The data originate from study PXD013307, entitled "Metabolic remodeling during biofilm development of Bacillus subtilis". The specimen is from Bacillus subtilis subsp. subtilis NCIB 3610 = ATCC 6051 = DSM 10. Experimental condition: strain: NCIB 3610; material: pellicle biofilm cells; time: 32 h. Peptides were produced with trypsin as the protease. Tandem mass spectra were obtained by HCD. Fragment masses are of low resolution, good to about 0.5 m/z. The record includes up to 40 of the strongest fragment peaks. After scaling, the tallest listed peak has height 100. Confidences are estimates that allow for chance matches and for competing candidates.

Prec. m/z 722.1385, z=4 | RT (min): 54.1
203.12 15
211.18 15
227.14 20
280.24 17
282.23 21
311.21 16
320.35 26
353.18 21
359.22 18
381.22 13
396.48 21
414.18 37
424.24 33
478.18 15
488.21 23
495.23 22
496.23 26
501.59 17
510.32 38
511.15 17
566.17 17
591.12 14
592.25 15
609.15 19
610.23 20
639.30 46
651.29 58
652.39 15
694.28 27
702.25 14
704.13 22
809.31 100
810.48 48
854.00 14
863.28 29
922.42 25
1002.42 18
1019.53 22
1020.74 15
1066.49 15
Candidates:
#1 AAPALAAGC(cam)TFIIKPAPDTPLSAYELAR - 90%
Chemical formula: C131H209N33O38S; Calculated monoisotopic mass: 2884.5157 Da; Explained intensity: 44%; Bond coverage: 10 of 27; Organism: Bacillus subtilis; Precursor neutral mass: 2884.525 Da; Order not shown by the fragments: A1-A4, G8-T19, S22-A23, L26-R28
Peak annotations: 809.31 (y7+), 651.29 (y5+), 810.48 (y7+ 13C), 510.32 (y9++), 424.24 (b5+), 922.42 (y8+), 488.21 (y4+), 495.23 (b6+), 1019.53 (y9+), 359.22 (y3+), 566.17 (b7+), 311.21 (b4+), 652.39 (y5+ 13C)